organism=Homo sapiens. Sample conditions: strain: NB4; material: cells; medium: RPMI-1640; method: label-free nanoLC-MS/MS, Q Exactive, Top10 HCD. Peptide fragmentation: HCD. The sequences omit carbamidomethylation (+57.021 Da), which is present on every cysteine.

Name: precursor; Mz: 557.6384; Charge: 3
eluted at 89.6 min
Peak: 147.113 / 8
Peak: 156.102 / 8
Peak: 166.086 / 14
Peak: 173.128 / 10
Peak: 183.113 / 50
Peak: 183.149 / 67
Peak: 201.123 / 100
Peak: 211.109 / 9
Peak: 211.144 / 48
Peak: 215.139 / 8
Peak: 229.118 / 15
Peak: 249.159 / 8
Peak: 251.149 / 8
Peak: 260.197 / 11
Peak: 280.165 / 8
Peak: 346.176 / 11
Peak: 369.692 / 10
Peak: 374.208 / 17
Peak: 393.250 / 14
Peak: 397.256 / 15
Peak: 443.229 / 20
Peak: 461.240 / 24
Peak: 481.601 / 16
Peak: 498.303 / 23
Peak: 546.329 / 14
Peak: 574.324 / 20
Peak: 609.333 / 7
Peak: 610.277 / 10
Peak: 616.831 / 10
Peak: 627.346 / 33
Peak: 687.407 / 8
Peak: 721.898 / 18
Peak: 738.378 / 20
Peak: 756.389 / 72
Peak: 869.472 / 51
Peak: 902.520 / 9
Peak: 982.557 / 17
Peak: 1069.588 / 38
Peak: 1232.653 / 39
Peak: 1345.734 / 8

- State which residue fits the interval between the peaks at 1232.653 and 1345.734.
  The residue mass of leucine or isoleucine (L/I) is 113.084, which matches the gap of 113.081.

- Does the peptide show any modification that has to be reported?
  Yes. To report: deamidation on Q10.

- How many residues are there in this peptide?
  It has 14 residues.

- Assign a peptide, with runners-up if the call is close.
  EVPLYSLLEQ(+0.98)THLK
Certainty: 0.99

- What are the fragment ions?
  y1: 147.113
int PL-CO: 183.149
a2: 201.123
b2-H2O: 211.109
int PL: 211.144
b2: 229.118
int HL: 251.149
y2: 260.197
y6-H2O^2+: 369.692
int PLY: 374.208
y3: 397.256
int PLYS: 461.240
y12^3+: 481.601
y4: 498.303
int PLYSL: 574.324
y5-H2O: 609.333
y10^2+: 616.831
y5: 627.346
int PLYSLL: 687.407
y12^2+: 721.898
y6-H2O: 738.378
y6: 756.389
y7: 869.472
y8: 982.557
y9: 1069.588
y10: 1232.653
y11: 1345.734